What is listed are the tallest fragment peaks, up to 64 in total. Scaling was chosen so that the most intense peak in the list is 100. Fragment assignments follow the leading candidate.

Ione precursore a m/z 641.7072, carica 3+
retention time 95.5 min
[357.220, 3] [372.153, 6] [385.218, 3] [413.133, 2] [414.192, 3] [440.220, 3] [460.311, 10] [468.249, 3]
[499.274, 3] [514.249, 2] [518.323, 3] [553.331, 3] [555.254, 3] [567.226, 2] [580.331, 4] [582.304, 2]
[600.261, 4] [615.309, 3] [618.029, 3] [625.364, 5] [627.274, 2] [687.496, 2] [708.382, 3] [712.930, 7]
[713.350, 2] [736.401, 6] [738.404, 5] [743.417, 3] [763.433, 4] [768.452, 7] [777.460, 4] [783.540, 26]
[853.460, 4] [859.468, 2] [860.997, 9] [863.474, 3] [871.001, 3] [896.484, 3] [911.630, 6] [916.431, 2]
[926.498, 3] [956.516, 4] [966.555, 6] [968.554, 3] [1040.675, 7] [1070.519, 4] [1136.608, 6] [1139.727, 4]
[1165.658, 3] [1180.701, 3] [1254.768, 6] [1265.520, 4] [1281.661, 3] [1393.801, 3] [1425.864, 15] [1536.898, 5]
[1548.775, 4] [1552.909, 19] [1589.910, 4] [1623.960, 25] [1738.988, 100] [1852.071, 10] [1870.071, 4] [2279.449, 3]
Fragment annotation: 372.153 internal NAQ[Deamidated]G; 460.311 y4+; 580.331 y16+++; 618.029 y17+++; 712.930 y13++; 768.452 y14-H2O++; 777.460 y14++; 783.540 y7+; 860.997 y16-H2O++; 911.630 y8+; 1040.675 y9+; 1139.727 y10+; 1254.768 y11+; 1536.898 y14-NH3+; 1738.988 y16+; 1852.071 y17+
First choice: ALNAQ[Deamidated]GLDVEKPLILTVK (uncertain); or ALN[Deamidated]AQGLDVEKPLILTVK (outside chance)
Source protein: Desmoglein-3 (DSG3, P32926)
Species: Homo sapiens

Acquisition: The sample under study is from Homo sapiens. Enzyme: trypsin. The data come from timsTOF Pro 2.